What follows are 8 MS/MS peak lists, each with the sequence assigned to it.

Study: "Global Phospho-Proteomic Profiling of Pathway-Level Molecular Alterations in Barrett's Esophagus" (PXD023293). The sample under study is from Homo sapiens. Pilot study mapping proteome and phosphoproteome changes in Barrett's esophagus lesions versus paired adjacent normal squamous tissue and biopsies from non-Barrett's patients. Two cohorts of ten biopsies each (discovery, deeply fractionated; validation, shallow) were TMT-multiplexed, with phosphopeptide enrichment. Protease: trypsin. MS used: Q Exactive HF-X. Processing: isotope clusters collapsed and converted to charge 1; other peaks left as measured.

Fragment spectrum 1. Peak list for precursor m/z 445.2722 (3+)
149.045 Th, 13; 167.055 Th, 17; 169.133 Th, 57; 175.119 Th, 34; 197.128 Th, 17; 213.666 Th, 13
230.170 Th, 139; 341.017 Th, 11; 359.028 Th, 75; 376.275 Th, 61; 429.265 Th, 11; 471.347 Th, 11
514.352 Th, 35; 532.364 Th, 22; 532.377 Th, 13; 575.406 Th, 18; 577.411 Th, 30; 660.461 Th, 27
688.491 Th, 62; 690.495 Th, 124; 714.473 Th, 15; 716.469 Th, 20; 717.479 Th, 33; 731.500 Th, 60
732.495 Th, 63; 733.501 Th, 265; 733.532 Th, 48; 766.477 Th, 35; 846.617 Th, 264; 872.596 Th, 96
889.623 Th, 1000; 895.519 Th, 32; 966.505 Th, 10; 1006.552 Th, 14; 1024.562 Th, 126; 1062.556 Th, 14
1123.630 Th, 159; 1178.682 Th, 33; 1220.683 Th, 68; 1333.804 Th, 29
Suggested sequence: [TMT6plex]-AQMIEK[TMT6plex]R
Assignment confidence: fairly confident
Formula: C52[13C]8H106N14[15N]2O15S; Explained intensity: 7%; Source protein: Spectrin alpha chain, non-erythrocytic 1 (SPTAN1, Q13813)
Assigned peaks:
149.045 Th, 13 (?); 167.055 Th, 17 (?); 169.133 Th, 57 (?); 175.119 Th, 34 (y1+); 197.128 Th, 17 (?); 213.666 Th, 13 (?)
230.170 Th, 139 (tag ion); 341.017 Th, 11 (?); 359.028 Th, 75 (?); 376.275 Th, 61 (?); 429.265 Th, 11 (b2+); 471.347 Th, 11 (?)
514.352 Th, 35 (?); 532.364 Th, 22 (?); 532.377 Th, 13 (y2+); 575.406 Th, 18 (?); 577.411 Th, 30 (?); 660.461 Th, 27 (?)
688.491 Th, 62 (?); 690.495 Th, 124 (?); 714.473 Th, 15 (?); 716.469 Th, 20 (?); 717.479 Th, 33 (?); 731.500 Th, 60 (?)
732.495 Th, 63 (?); 733.501 Th, 265 (?); 733.532 Th, 48 (?); 766.477 Th, 35 (?); 846.617 Th, 264 (?); 872.596 Th, 96 (?)
889.623 Th, 1000 (?); 895.519 Th, 32 (?); 966.505 Th, 10 (?); 1006.552 Th, 14 (?); 1024.562 Th, 126 (?); 1062.556 Th, 14 (?)
1123.630 Th, 159 (?); 1178.682 Th, 33 (?); 1220.683 Th, 68 (?); 1333.804 Th, 29 (precursor+)

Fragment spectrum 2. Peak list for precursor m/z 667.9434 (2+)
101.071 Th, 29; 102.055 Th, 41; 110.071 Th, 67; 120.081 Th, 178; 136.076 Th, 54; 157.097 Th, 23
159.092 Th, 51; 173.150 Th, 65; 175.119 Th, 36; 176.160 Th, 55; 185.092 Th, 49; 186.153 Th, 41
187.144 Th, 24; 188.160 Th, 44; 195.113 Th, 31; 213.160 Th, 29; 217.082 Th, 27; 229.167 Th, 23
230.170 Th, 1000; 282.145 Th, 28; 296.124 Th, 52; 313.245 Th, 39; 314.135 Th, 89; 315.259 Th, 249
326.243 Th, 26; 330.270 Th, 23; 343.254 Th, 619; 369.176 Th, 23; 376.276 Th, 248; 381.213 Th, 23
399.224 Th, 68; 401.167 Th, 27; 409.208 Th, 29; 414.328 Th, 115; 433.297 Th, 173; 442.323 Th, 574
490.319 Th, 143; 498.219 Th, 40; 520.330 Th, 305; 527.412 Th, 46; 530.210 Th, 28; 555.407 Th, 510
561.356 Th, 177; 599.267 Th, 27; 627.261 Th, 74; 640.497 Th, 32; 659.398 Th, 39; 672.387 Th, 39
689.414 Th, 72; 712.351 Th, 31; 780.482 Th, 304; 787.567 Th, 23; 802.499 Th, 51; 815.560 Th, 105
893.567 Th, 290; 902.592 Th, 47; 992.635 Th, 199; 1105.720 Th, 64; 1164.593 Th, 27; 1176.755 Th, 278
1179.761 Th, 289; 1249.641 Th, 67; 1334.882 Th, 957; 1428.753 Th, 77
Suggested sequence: [TMT6plex]-LVLLFSGK[TMT6plex]
Assignment confidence: confident
Formula: C59[13C]8H113N11[15N]2O14; Explained intensity: 70%; Source protein: Phosphomevalonate kinase (PMVK, Q15126)
Assigned peaks:
101.071 Th, 29 (?); 102.055 Th, 41 (?); 110.071 Th, 67 (?); 120.081 Th, 178 (F immonium); 136.076 Th, 54 (?); 157.097 Th, 23 (?)
159.092 Th, 51 (?); 173.150 Th, 65 (?); 175.119 Th, 36 (?); 176.160 Th, 55 (?); 185.092 Th, 49 (?); 186.153 Th, 41 (?)
187.144 Th, 24 (?); 188.160 Th, 44 (?); 195.113 Th, 31 (?); 213.160 Th, 29 (int VL); 217.082 Th, 27 (?); 229.167 Th, 23 (?)
230.170 Th, 1000 (tag ion); 282.145 Th, 28 (?); 296.124 Th, 52 (?); 313.245 Th, 39 (?); 314.135 Th, 89 (?); 315.259 Th, 249 (a1+)
326.243 Th, 26 (int VLL); 330.270 Th, 23 (?); 343.254 Th, 619 (b1+); 369.176 Th, 23 (?); 376.276 Th, 248 (y1+); 381.213 Th, 23 (?)
399.224 Th, 68 (?); 401.167 Th, 27 (?); 409.208 Th, 29 (?); 414.328 Th, 115 (a2+); 433.297 Th, 173 (y2+); 442.323 Th, 574 (b2+)
490.319 Th, 143 (?); 498.219 Th, 40 (?); 520.330 Th, 305 (y3+); 527.412 Th, 46 (a3+); 530.210 Th, 28 (?); 555.407 Th, 510 (b3+)
561.356 Th, 177 (?); 599.267 Th, 27 (?); 627.261 Th, 74 (?); 640.497 Th, 32 (?); 659.398 Th, 39 (?); 672.387 Th, 39 (?)
689.414 Th, 72 (?); 712.351 Th, 31 (?); 780.482 Th, 304 (y5+); 787.567 Th, 23 (a5+); 802.499 Th, 51 (?); 815.560 Th, 105 (b5+)
893.567 Th, 290 (y6+); 902.592 Th, 47 (b6+); 992.635 Th, 199 (y7+); 1105.720 Th, 64 (?); 1164.593 Th, 27 (?); 1176.755 Th, 278 (?)
1179.761 Th, 289 (?); 1249.641 Th, 67 (?); 1334.882 Th, 957 (precursor+); 1428.753 Th, 77 (?)

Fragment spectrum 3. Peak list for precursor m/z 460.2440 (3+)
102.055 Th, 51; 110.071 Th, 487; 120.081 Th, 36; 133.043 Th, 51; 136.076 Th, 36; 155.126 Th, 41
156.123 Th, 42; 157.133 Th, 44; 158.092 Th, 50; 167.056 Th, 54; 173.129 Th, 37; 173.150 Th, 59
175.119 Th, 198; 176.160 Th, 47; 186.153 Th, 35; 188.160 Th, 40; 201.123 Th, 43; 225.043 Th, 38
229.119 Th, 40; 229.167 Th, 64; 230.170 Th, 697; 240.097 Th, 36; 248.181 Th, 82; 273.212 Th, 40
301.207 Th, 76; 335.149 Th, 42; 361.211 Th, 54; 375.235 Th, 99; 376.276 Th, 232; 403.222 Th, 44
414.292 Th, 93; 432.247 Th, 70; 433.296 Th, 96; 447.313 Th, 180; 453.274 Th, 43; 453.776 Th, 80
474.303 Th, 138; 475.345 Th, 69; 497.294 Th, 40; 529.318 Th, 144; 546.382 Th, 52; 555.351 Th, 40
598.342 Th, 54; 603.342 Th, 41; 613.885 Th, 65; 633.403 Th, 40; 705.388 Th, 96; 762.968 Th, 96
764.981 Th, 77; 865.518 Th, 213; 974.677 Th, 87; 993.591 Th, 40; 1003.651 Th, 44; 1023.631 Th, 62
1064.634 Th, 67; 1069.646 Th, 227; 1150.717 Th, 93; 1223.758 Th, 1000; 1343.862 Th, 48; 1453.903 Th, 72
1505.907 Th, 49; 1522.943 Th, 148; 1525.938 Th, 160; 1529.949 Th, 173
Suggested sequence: [TMT6plex]-ALDC[Carbamidomethyl]SEVTVR
Assignment confidence: fairly confident
Formula: C54[13C]4H100N15[15N]O20S; Explained intensity: 24%; Source protein: Nicotinate phosphoribosyltransferase (NAPRT, Q6XQN6)
Assigned peaks:
102.055 Th, 51 (E immonium); 110.071 Th, 487 (?); 120.081 Th, 36 (?); 133.043 Th, 51 (C(cam) immonium); 136.076 Th, 36 (?); 155.126 Th, 41 (?)
156.123 Th, 42 (?); 157.133 Th, 44 (?); 158.092 Th, 50 (y1-NH3+); 167.056 Th, 54 (?); 173.129 Th, 37 (?); 173.150 Th, 59 (?)
175.119 Th, 198 (y1+); 176.160 Th, 47 (?); 186.153 Th, 35 (?); 188.160 Th, 40 (?); 201.123 Th, 43 (?); 225.043 Th, 38 (?)
229.119 Th, 40 (?); 229.167 Th, 64 (?); 230.170 Th, 697 (tag ion); 240.097 Th, 36 (?); 248.181 Th, 82 (?); 273.212 Th, 40 (a1+)
301.207 Th, 76 (b1+); 335.149 Th, 42 (?); 361.211 Th, 54 (?); 375.235 Th, 99 (y3+); 376.276 Th, 232 (?); 403.222 Th, 44 (?)
414.292 Th, 93 (b2+); 432.247 Th, 70 (?); 433.296 Th, 96 (?); 447.313 Th, 180 (?); 453.274 Th, 43 (?); 453.776 Th, 80 (?)
474.303 Th, 138 (y4+); 475.345 Th, 69 (?); 497.294 Th, 40 (?); 529.318 Th, 144 (b3+); 546.382 Th, 52 (?); 555.351 Th, 40 (?)
598.342 Th, 54 (?); 603.342 Th, 41 (y5+); 613.885 Th, 65 (?); 633.403 Th, 40 (?); 705.388 Th, 96 (?); 762.968 Th, 96 (?)
764.981 Th, 77 (?); 865.518 Th, 213 (?); 974.677 Th, 87 (?); 993.591 Th, 40 (?); 1003.651 Th, 44 (?); 1023.631 Th, 62 (?)
1064.634 Th, 67 (?); 1069.646 Th, 227 (?); 1150.717 Th, 93 (?); 1223.758 Th, 1000 (?); 1343.862 Th, 48 (?); 1453.903 Th, 72 (?)
1505.907 Th, 49 (?); 1522.943 Th, 148 (?); 1525.938 Th, 160 (?); 1529.949 Th, 173 (?)

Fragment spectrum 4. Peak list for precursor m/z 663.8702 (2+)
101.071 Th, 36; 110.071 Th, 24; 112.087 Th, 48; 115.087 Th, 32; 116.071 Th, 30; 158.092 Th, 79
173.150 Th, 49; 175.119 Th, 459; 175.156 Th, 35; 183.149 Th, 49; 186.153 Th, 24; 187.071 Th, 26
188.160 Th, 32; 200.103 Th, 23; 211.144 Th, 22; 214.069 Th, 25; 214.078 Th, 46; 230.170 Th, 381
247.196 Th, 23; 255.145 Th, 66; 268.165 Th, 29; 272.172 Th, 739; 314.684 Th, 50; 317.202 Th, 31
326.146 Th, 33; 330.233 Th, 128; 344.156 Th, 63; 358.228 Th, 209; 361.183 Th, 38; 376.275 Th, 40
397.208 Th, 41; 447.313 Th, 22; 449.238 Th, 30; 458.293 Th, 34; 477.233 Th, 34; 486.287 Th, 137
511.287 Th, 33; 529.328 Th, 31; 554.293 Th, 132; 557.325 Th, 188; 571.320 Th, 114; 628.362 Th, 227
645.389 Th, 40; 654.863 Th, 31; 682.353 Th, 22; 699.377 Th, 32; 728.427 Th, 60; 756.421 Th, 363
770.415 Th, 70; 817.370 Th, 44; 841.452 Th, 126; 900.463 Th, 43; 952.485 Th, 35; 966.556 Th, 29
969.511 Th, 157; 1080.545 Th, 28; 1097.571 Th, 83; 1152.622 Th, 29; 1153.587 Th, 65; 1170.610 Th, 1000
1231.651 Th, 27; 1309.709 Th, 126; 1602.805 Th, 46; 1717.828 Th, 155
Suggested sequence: [TMT6plex]-QQAAQPLGER
Assignment confidence: confident
Formula: C53[13C]4H96N17[15N]O18; Explained intensity: 53%; Source protein: Ethanolamine-phosphate cytidylyltransferase (PCYT2, Q99447)
Assigned peaks:
101.071 Th, 36 (Q immonium); 110.071 Th, 24 (?); 112.087 Th, 48 (R-NH3 immonium); 115.087 Th, 32 (?); 116.071 Th, 30 (?); 158.092 Th, 79 (y1-NH3+)
173.150 Th, 49 (?); 175.119 Th, 459 (y1+); 175.156 Th, 35 (?); 183.149 Th, 49 (int PL-CO); 186.153 Th, 24 (?); 187.071 Th, 26 (int GE)
188.160 Th, 32 (?); 200.103 Th, 23 (int QA); 211.144 Th, 22 (int PL); 214.069 Th, 25 (?); 214.078 Th, 46 (?); 230.170 Th, 381 (tag ion)
247.196 Th, 23 (?); 255.145 Th, 66 (?); 268.165 Th, 29 (int PLG); 272.172 Th, 739 (?); 314.684 Th, 50 (?); 317.202 Th, 31 (?)
326.146 Th, 33 (?); 330.233 Th, 128 (a1+); 344.156 Th, 63 (y3-NH3+); 358.228 Th, 209 (b1+); 361.183 Th, 38 (y3+); 376.275 Th, 40 (?)
397.208 Th, 41 (int PLGE); 447.313 Th, 22 (?); 449.238 Th, 30 (?); 458.293 Th, 34 (a2+); 477.233 Th, 34 (?); 486.287 Th, 137 (b2+)
511.287 Th, 33 (?); 529.328 Th, 31 (a3+); 554.293 Th, 132 (y5-NH3+); 557.325 Th, 188 (b3+); 571.320 Th, 114 (y5+); 628.362 Th, 227 (b4+)
645.389 Th, 40 (?); 654.863 Th, 31 (precursor-H2O++); 682.353 Th, 22 (y6-NH3+); 699.377 Th, 32 (y6+); 728.427 Th, 60 (a5+); 756.421 Th, 363 (b5+)
770.415 Th, 70 (y7+); 817.370 Th, 44 (?); 841.452 Th, 126 (y8+); 900.463 Th, 43 (?); 952.485 Th, 35 (y9-NH3+); 966.556 Th, 29 (b7+)
969.511 Th, 157 (y9+); 1080.545 Th, 28 (?); 1097.571 Th, 83 (?); 1152.622 Th, 29 (b9+); 1153.587 Th, 65 (?); 1170.610 Th, 1000 (?)
1231.651 Th, 27 (?); 1309.709 Th, 126 (?); 1602.805 Th, 46 (?); 1717.828 Th, 155 (?)

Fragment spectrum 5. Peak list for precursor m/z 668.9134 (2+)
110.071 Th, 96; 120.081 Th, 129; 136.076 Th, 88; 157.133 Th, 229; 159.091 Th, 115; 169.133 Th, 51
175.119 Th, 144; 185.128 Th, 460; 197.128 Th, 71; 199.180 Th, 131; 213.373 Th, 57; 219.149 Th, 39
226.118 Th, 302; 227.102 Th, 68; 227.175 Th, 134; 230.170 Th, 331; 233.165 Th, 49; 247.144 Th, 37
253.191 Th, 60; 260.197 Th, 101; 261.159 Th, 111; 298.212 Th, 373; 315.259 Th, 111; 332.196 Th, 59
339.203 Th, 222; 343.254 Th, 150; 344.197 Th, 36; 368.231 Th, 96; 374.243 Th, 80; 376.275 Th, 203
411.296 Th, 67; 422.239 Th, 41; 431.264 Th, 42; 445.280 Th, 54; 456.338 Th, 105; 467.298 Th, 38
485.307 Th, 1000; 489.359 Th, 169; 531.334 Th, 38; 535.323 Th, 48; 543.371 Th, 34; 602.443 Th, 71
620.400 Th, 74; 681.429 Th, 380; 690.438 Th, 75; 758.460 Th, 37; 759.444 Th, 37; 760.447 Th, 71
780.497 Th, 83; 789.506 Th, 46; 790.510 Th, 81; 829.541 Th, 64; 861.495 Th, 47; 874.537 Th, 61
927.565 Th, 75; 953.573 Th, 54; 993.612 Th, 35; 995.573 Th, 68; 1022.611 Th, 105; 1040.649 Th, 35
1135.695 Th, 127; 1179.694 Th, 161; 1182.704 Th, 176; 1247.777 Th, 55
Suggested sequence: [TMT6plex]-ILSFVYPIR
Assignment confidence: fairly confident
Formula: C63[13C]4H106N13[15N]O14; Explained intensity: 17%; Source protein: Long-chain fatty acid transport protein 4 (SLC27A4, Q6P1M0)
Assigned peaks:
110.071 Th, 96 (?); 120.081 Th, 129 (F immonium); 136.076 Th, 88 (Y immonium); 157.133 Th, 229 (?); 159.091 Th, 115 (?); 169.133 Th, 51 (?)
175.119 Th, 144 (y1+); 185.128 Th, 460 (?); 197.128 Th, 71 (?); 199.180 Th, 131 (?); 213.373 Th, 57 (?); 219.149 Th, 39 (?)
226.118 Th, 302 (?); 227.102 Th, 68 (?); 227.175 Th, 134 (?); 230.170 Th, 331 (tag ion); 233.165 Th, 49 (?); 247.144 Th, 37 (?)
253.191 Th, 60 (?); 260.197 Th, 101 (?); 261.159 Th, 111 (?); 298.212 Th, 373 (?); 315.259 Th, 111 (a1+); 332.196 Th, 59 (?)
339.203 Th, 222 (?); 343.254 Th, 150 (b1+); 344.197 Th, 36 (?); 368.231 Th, 96 (y3-NH3+); 374.243 Th, 80 (?); 376.275 Th, 203 (?)
411.296 Th, 67 (?); 422.239 Th, 41 (?); 431.264 Th, 42 (?); 445.280 Th, 54 (?); 456.338 Th, 105 (b2+); 467.298 Th, 38 (?)
485.307 Th, 1000 (?); 489.359 Th, 169 (?); 531.334 Th, 38 (?); 535.323 Th, 48 (?); 543.371 Th, 34 (b3+); 602.443 Th, 71 (?)
620.400 Th, 74 (?); 681.429 Th, 380 (?); 690.438 Th, 75 (b4+); 758.460 Th, 37 (?); 759.444 Th, 37 (?); 760.447 Th, 71 (?)
780.497 Th, 83 (?); 789.506 Th, 46 (b5+); 790.510 Th, 81 (?); 829.541 Th, 64 (?); 861.495 Th, 47 (?); 874.537 Th, 61 (?)
927.565 Th, 75 (?); 953.573 Th, 54 (?); 993.612 Th, 35 (?); 995.573 Th, 68 (?); 1022.611 Th, 105 (?); 1040.649 Th, 35 (?)
1135.695 Th, 127 (?); 1179.694 Th, 161 (?); 1182.704 Th, 176 (?); 1247.777 Th, 55 (?)

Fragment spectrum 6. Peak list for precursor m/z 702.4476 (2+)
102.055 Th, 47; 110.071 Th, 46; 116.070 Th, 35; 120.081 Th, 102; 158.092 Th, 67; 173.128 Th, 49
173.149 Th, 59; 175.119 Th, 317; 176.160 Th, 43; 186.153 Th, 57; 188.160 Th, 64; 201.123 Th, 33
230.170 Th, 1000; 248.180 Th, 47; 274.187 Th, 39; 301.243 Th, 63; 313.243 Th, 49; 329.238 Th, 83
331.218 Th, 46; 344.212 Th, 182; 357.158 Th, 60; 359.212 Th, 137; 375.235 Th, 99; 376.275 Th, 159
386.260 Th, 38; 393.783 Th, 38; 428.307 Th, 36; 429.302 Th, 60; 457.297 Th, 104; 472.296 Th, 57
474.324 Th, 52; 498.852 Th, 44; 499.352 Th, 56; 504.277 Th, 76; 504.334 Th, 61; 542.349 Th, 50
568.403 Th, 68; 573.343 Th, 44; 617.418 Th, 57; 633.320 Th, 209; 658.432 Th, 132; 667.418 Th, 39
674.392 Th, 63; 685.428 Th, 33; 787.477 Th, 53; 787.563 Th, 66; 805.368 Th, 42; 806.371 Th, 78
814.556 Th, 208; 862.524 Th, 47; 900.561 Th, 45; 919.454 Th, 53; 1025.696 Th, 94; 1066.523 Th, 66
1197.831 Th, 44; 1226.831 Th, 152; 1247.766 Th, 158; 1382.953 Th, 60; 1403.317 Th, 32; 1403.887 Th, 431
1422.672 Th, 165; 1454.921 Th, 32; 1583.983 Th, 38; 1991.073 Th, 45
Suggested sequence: [TMT6plex]-ELTTLLQK[TMT6plex]
Assignment confidence: fairly confident
Formula: C58[13C]8H116N12[15N]2O18; Explained intensity: 36%; Source protein: SUN domain-containing protein 1 (SUN1, O94901)
Assigned peaks:
102.055 Th, 47 (E immonium); 110.071 Th, 46 (?); 116.070 Th, 35 (?); 120.081 Th, 102 (?); 158.092 Th, 67 (?); 173.128 Th, 49 (?)
173.149 Th, 59 (?); 175.119 Th, 317 (?); 176.160 Th, 43 (?); 186.153 Th, 57 (?); 188.160 Th, 64 (?); 201.123 Th, 33 (?)
230.170 Th, 1000 (tag ion); 248.180 Th, 47 (?); 274.187 Th, 39 (?); 301.243 Th, 63 (?); 313.243 Th, 49 (?); 329.238 Th, 83 (?)
331.218 Th, 46 (a1+); 344.212 Th, 182 (?); 357.158 Th, 60 (?); 359.212 Th, 137 (b1+); 375.235 Th, 99 (?); 376.275 Th, 159 (y1+)
386.260 Th, 38 (?); 393.783 Th, 38 (?); 428.307 Th, 36 (?); 429.302 Th, 60 (?); 457.297 Th, 104 (?); 472.296 Th, 57 (b2+)
474.324 Th, 52 (?); 498.852 Th, 44 (?); 499.352 Th, 56 (?); 504.277 Th, 76 (?); 504.334 Th, 61 (y2+); 542.349 Th, 50 (?)
568.403 Th, 68 (?); 573.343 Th, 44 (b3+); 617.418 Th, 57 (y3+); 633.320 Th, 209 (?); 658.432 Th, 132 (?); 667.418 Th, 39 (?)
674.392 Th, 63 (b4+); 685.428 Th, 33 (?); 787.477 Th, 53 (b5+); 787.563 Th, 66 (?); 805.368 Th, 42 (?); 806.371 Th, 78 (?)
814.556 Th, 208 (?); 862.524 Th, 47 (?); 900.561 Th, 45 (b6+); 919.454 Th, 53 (?); 1025.696 Th, 94 (?); 1066.523 Th, 66 (?)
1197.831 Th, 44 (?); 1226.831 Th, 152 (?); 1247.766 Th, 158 (?); 1382.953 Th, 60 (?); 1403.317 Th, 32 (?); 1403.887 Th, 431 (precursor+)
1422.672 Th, 165 (?); 1454.921 Th, 32 (?); 1583.983 Th, 38 (?); 1991.073 Th, 45 (?)

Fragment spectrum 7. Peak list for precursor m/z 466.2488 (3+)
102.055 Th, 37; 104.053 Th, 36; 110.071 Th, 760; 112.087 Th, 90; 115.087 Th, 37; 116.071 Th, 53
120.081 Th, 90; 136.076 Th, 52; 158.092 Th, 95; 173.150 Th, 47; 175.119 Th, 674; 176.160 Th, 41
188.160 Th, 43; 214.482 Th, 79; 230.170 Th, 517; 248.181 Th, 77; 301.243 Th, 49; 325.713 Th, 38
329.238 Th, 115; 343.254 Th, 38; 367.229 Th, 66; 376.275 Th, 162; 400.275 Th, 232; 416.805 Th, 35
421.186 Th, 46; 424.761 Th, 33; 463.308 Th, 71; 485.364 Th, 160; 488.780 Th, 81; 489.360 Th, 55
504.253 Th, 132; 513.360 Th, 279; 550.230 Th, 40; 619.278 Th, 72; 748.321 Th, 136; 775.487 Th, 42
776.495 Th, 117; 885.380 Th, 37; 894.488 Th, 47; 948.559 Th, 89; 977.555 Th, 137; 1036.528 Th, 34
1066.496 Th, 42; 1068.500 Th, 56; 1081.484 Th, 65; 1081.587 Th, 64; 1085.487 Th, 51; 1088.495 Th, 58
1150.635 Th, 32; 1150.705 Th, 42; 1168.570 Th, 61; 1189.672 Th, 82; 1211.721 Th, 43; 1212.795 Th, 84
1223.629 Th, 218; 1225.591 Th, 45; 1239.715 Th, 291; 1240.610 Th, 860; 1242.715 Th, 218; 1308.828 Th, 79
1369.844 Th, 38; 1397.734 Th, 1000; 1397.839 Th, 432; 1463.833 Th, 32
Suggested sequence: [TMT6plex]-MK[TMT6plex]EEMDR
Assignment confidence: fairly confident
Formula: C52[13C]8H103N13[15N]2O18S2; Explained intensity: 18%; Source protein: Tumor susceptibility gene 101 protein (TSG101, Q99816)
Assigned peaks:
102.055 Th, 37 (E immonium); 104.053 Th, 36 (M immonium); 110.071 Th, 760 (?); 112.087 Th, 90 (R-NH3 immonium); 115.087 Th, 37 (?); 116.071 Th, 53 (?)
120.081 Th, 90 (?); 136.076 Th, 52 (?); 158.092 Th, 95 (y1-NH3+); 173.150 Th, 47 (?); 175.119 Th, 674 (y1+); 176.160 Th, 41 (?)
188.160 Th, 43 (?); 214.482 Th, 79 (?); 230.170 Th, 517 (tag ion); 248.181 Th, 77 (?); 301.243 Th, 49 (?); 325.713 Th, 38 (?)
329.238 Th, 115 (?); 343.254 Th, 38 (?); 367.229 Th, 66 (?); 376.275 Th, 162 (?); 400.275 Th, 232 (?); 416.805 Th, 35 (?)
421.186 Th, 46 (y3+); 424.761 Th, 33 (?); 463.308 Th, 71 (?); 485.364 Th, 160 (?); 488.780 Th, 81 (b4++); 489.360 Th, 55 (?)
504.253 Th, 132 (?); 513.360 Th, 279 (?); 550.230 Th, 40 (y4+); 619.278 Th, 72 (?); 748.321 Th, 136 (?); 775.487 Th, 42 (?)
776.495 Th, 117 (?); 885.380 Th, 37 (?); 894.488 Th, 47 (?); 948.559 Th, 89 (?); 977.555 Th, 137 (?); 1036.528 Th, 34 (y6+)
1066.496 Th, 42 (?); 1068.500 Th, 56 (?); 1081.484 Th, 65 (?); 1081.587 Th, 64 (?); 1085.487 Th, 51 (?); 1088.495 Th, 58 (?)
1150.635 Th, 32 (?); 1150.705 Th, 42 (?); 1168.570 Th, 61 (?); 1189.672 Th, 82 (?); 1211.721 Th, 43 (?); 1212.795 Th, 84 (?)
1223.629 Th, 218 (?); 1225.591 Th, 45 (?); 1239.715 Th, 291 (?); 1240.610 Th, 860 (?); 1242.715 Th, 218 (?); 1308.828 Th, 79 (?)
1369.844 Th, 38 (?); 1397.734 Th, 1000 (?); 1397.839 Th, 432 (?); 1463.833 Th, 32 (?)

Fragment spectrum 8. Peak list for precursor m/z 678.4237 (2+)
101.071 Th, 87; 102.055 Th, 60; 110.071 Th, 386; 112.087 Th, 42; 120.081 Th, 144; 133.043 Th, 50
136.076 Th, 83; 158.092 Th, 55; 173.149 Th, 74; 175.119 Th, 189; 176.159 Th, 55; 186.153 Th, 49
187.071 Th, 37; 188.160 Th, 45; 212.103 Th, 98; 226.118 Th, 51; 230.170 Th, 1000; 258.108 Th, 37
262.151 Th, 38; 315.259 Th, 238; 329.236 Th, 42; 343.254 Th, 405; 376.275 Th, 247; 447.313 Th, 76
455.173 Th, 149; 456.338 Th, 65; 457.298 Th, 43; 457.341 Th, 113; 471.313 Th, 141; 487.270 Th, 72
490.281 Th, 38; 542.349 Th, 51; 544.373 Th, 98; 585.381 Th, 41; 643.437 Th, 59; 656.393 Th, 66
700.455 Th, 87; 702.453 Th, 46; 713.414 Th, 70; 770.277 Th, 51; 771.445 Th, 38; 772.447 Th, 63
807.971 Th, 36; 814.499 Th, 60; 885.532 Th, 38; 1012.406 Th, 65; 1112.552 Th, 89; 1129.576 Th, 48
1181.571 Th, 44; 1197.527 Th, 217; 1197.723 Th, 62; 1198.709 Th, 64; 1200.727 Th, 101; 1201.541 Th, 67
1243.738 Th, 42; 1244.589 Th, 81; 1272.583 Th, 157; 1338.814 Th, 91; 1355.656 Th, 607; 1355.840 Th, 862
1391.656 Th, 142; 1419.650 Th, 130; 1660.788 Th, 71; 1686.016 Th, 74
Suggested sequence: [TMT6plex]-LQANGPVAK[TMT6plex]
Assignment confidence: confident
Formula: C55[13C]8H108N14[15N]2O16; Explained intensity: 43%; Source protein: Nucleolar and coiled-body phosphoprotein 1 (NOLC1, Q14978)
Assigned peaks:
101.071 Th, 87 (Q immonium); 102.055 Th, 60 (?); 110.071 Th, 386 (?); 112.087 Th, 42 (?); 120.081 Th, 144 (?); 133.043 Th, 50 (?)
136.076 Th, 83 (?); 158.092 Th, 55 (?); 173.149 Th, 74 (?); 175.119 Th, 189 (?); 176.159 Th, 55 (?); 186.153 Th, 49 (?)
187.071 Th, 37 (?); 188.160 Th, 45 (?); 212.103 Th, 98 (?); 226.118 Th, 51 (?); 230.170 Th, 1000 (tag ion); 258.108 Th, 37 (?)
262.151 Th, 38 (?); 315.259 Th, 238 (a1+); 329.236 Th, 42 (?); 343.254 Th, 405 (b1+); 376.275 Th, 247 (y1+); 447.313 Th, 76 (y2+)
455.173 Th, 149 (?); 456.338 Th, 65 (?); 457.298 Th, 43 (?); 457.341 Th, 113 (?); 471.313 Th, 141 (b2+); 487.270 Th, 72 (?)
490.281 Th, 38 (?); 542.349 Th, 51 (b3+); 544.373 Th, 98 (?); 585.381 Th, 41 (?); 643.437 Th, 59 (y4+); 656.393 Th, 66 (b4+)
700.455 Th, 87 (y5+); 702.453 Th, 46 (?); 713.414 Th, 70 (b5+); 770.277 Th, 51 (?); 771.445 Th, 38 (?); 772.447 Th, 63 (?)
807.971 Th, 36 (?); 814.499 Th, 60 (y6+); 885.532 Th, 38 (y7+); 1012.406 Th, 65 (?); 1112.552 Th, 89 (?); 1129.576 Th, 48 (?)
1181.571 Th, 44 (?); 1197.527 Th, 217 (?); 1197.723 Th, 62 (?); 1198.709 Th, 64 (?); 1200.727 Th, 101 (?); 1201.541 Th, 67 (?)
1243.738 Th, 42 (?); 1244.589 Th, 81 (?); 1272.583 Th, 157 (?); 1338.814 Th, 91 (?); 1355.656 Th, 607 (?); 1355.840 Th, 862 (precursor+)
1391.656 Th, 142 (?); 1419.650 Th, 130 (?); 1660.788 Th, 71 (?); 1686.016 Th, 74 (?)